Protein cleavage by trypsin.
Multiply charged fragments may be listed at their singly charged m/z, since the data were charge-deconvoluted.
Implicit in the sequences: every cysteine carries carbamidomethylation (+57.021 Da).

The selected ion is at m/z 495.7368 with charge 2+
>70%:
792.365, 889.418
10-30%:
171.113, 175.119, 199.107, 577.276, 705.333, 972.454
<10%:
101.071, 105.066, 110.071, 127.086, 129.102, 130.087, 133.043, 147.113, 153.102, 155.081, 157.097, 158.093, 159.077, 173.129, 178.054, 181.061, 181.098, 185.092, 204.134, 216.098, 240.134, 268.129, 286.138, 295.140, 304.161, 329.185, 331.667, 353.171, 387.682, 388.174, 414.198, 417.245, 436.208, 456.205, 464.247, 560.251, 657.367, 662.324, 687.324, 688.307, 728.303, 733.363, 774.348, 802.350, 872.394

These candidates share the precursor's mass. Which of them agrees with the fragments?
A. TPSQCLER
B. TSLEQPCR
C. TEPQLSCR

Option A: TPSQCLER. Matched b and y ions by option: 11 for A, 3 for B and 3 for C.

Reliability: 0.99
Explained peaks:
- 101.07: Q immonium
- 133.04: C(cam) immonium
- 157.10: internal-PS-CO
- 158.09: y1-NH3
- 171.11: a2
- 175.12: y1
- 181.10: b2-H2O
- 185.09: internal-PS
- 199.11: b2
- 216.10: internal-SQ
- 268.13: b3-H2O
- 286.14: b3
- 304.16: y2
- 353.17: y5++
- 387.68: y6-H2O++
- 388.17: y6-NH3++
- 414.20: b4
- 417.25: y3
- 436.21: y7-H2O++
- 560.25: y4-NH3
- 577.28: y4
- 688.31: y5-NH3
- 705.33: y5
- 774.35: y6-H2O
- 792.37: y6
- 872.39: y7-NH3
- 889.42: y7